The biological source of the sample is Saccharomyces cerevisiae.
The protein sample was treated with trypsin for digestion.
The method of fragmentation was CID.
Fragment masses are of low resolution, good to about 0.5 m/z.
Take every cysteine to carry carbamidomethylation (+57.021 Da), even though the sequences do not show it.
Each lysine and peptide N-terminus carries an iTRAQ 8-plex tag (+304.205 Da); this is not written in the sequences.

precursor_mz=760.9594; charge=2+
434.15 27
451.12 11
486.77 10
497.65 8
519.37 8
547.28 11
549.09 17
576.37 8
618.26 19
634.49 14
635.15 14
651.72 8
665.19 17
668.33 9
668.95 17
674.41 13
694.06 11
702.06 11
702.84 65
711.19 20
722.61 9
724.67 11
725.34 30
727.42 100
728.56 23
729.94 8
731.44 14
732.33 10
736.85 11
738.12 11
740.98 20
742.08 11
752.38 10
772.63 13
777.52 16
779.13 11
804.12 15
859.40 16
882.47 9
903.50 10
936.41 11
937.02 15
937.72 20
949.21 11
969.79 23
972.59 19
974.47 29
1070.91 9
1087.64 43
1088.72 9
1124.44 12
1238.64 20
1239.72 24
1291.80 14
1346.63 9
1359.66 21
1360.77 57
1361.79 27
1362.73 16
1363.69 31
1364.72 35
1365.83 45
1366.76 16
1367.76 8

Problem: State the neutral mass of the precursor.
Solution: 1519.904 Da, where the mass equals 2 times (m/z − 1.00728).

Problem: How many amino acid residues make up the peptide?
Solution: 11 residues.

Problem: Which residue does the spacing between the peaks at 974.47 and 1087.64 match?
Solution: The match is leucine or isoleucine (L/I): gap 113.17, residue mass 113.08.

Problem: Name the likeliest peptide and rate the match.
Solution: ELALQIFGVAR
Assignment confidence: 0.99

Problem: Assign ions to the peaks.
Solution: {"434.15": "b1", "547.28": "b2", "549.09": "y5", "618.26": "b3", "731.44": "b4", "859.40": "b5", "903.50": "y8", "972.59": "b6", "974.47": "y9", "1087.64": "y10", "1088.72": "y10 isotope", "1346.63": "b10"}

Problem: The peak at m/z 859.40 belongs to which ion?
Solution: Peak m/z 859.40 -> b5: the first 5 residues (ELALQ), charge 1+.

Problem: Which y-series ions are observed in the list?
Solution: y5, y8, y9 and y10.

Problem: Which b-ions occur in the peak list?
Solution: b1, b2, b3, b4, b5, b6 and b10.